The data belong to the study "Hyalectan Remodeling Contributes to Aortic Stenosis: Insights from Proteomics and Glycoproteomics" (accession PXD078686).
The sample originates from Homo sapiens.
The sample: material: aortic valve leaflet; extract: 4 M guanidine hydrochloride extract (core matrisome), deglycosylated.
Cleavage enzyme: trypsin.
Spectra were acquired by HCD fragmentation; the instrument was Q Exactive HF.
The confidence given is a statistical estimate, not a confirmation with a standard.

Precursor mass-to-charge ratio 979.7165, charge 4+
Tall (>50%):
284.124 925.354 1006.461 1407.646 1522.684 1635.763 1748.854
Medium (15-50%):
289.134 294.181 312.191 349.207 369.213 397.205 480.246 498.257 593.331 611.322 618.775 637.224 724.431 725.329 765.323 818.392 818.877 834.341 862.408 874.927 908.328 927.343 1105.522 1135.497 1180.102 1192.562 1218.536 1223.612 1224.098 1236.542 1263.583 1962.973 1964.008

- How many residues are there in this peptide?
  Residues: 36.

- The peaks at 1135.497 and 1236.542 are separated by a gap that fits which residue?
  The two peaks differ by 101.045; this matches threonine (T), residue mass 101.048.

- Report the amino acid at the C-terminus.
  K (lysine).

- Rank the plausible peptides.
  KC(cam)PDYTC(cam)PITFSSPADITILLDGSASVGSHNFDTTK
Confidence in the match: 99%
Runners-up: none

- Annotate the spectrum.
  PAD internal: 284.124
b2: 289.134
PIT-H2O internal: 294.181
PIT internal: 312.191
y3: 349.207
PADIT internal: 498.257
b10^2: 618.775
b6: 765.323
y16^2: 818.392
y7: 862.408
y17^2: 874.927
b7-NH3: 908.328
b7: 925.354
y9: 1006.461
y10: 1105.522
b9: 1135.497
y23^2: 1180.102
y11: 1192.562
b10-H2O: 1218.536
y24^2: 1223.612
b10: 1236.542
y12: 1263.583
y14: 1407.646
y15: 1522.684
y16: 1635.763
y17: 1748.854
y19: 1962.973

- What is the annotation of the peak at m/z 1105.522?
  m/z: 1105.522 | Ion: y10 | Description: the last 10 residues (VGSHNFDTTK), charge 1+